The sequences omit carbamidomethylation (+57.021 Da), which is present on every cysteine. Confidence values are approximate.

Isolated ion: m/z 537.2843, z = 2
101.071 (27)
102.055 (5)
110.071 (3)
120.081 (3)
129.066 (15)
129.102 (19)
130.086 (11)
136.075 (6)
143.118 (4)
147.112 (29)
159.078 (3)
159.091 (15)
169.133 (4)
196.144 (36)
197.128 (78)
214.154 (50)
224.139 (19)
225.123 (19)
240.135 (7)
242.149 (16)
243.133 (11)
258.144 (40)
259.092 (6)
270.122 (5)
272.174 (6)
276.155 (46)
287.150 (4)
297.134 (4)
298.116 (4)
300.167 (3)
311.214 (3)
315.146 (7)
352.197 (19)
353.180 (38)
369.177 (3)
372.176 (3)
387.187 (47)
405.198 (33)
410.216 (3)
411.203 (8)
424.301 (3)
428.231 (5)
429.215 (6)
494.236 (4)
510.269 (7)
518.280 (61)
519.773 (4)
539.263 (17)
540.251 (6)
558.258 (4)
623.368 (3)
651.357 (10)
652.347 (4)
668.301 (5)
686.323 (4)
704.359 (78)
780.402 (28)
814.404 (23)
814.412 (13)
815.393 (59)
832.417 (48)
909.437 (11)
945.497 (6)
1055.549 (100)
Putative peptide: QIQWLEEK 0.99
PTMs: none
Formula: C49H76N12O15
Intensity explained: 71%
Bonds covered: 7 of 7
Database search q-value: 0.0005
Order taken from the database: none
Assignments: 101.071 -> a1 | 102.055 -> imm. E | 129.102 -> y1-H2O | 130.086 -> y1-NH3 | 147.112 -> y1 | 159.091 -> imm. W | 214.154 -> a2 | 224.139 -> b2-H2O | 225.123 -> b2-NH3 | 242.149 -> b2 | 243.133 -> internal LE | 258.144 -> y2-H2O | 259.092 -> internal EE | 272.174 -> internal WL-CO | 276.155 -> y2 | 287.150 -> internal QW-CO | 300.167 -> internal WL | 315.146 -> internal QW | 352.197 -> b3-H2O | 353.180 -> b3-NH3 | 372.176 -> internal LEE | 387.187 -> y3-H2O | 405.198 -> y3 | 411.203 -> internal WLE-H2O | 428.231 -> internal IQW | 429.215 -> internal WLE | 518.280 -> y4 | 539.263 -> b4-NH3 | 558.258 -> internal WLEE | 651.357 -> b5-H2O | 652.347 -> b5-NH3 | 704.359 -> y5 | 780.402 -> b6-H2O | 814.412 -> y6-H2O | 815.393 -> y6-NH3 | 832.417 -> y6 | 909.437 -> b7-H2O | 945.497 -> y7

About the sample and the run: For digestion, trypsin was used. The instrument in this experiment was Orbitrap Fusion Lumos.